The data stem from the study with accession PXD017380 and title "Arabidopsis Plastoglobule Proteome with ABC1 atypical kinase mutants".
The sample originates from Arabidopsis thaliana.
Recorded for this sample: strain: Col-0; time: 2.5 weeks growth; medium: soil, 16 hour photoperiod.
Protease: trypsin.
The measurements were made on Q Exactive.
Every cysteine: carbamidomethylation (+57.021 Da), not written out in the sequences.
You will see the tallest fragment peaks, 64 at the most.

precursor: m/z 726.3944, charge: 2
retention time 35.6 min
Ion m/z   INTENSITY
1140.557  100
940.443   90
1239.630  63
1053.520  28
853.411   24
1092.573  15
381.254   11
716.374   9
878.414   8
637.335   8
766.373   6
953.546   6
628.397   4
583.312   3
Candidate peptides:
- VLVSISSETFVDR (near certain)
Chemical formula: C64H106N16O22 | Monoisotopic mass: 1450.7668 Da | Backbone bonds with an ion: 7 of 12 | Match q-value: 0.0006 | Residues whose order the peaks leave open: V1-L2, T9-R13
Fragment annotation: b4-H2O (381.254) | y5 (637.335) | y6 (766.373) | y7 (853.411) | y8 (940.443) | y9 (1053.520) | y10 (1140.557) | y11 (1239.630)